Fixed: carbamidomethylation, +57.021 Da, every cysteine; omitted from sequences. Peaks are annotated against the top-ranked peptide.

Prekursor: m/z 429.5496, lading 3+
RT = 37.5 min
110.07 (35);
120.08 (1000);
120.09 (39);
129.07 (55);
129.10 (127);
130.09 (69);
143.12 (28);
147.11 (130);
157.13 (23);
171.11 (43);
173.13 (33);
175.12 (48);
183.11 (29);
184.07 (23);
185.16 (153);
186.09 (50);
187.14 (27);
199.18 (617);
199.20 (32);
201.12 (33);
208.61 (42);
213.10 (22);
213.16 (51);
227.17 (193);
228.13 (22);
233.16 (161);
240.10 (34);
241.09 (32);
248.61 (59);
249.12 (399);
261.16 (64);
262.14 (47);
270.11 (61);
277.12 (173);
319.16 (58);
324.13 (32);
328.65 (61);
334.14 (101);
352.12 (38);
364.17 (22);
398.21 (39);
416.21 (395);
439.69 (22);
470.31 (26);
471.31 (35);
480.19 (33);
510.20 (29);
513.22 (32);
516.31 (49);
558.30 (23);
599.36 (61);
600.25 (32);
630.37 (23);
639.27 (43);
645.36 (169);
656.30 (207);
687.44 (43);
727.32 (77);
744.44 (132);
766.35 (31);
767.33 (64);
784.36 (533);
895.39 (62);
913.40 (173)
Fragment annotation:
* 120.08 = F immonium
* 199.18 = a2
* 784.36 = y9
* 249.12 = int(FE-28)
* 416.21 = y4
* 656.30 = y7
* 227.17 = b2
* 277.12 = int(FE)
* 913.40 = y10
* 233.16 = int(LF-28)
* 147.11 = y1
* 129.10 = y1-18
* 334.14 = int(FEG)
* 130.09 = y1-17
* 767.33 = y9-17
* 261.16 = int(LF)
* 895.39 = y10-18
* 270.11 = int(PGD)
* 328.65 = y7^2+
* 319.16 = y3
* 129.07 = int(GA)
* 262.14 = y2
* 639.27 = y7-17
* 208.61 = y4^2+
* 398.21 = y4-18
* 513.22 = y5-17
* 766.35 = y9-18
* 184.07 = int(S[Dehydrated]N)
* 364.17 = y8^2+
Peptide call: LLFEGAGS[Dehydrated]NPGDK (prob. 85%)
Modifications: dehydration on S8 | Molecular formula: C57H87N15O19 | Calculated mass: 1285.6303 Da | Error: -2.6 ppm | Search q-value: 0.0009 | Observed mass: 1285.627 Da | Order not fixed by the main ion series: G7-N9

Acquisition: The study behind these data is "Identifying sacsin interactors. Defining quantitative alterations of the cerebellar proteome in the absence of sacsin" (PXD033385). The study's record names Homo sapiens and Mus musculus. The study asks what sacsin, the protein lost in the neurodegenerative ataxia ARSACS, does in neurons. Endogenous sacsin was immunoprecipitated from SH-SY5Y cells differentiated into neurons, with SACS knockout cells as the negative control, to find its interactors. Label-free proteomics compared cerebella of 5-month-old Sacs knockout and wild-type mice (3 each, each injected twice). Sample details: strain: C57BL/6; material: cerebellum; genotype: wild type; extract: whole tissue lysate (8 M urea); method: Orbitrap Exploris 480. Protein cleavage by trypsin. Fragmentation type: HCD.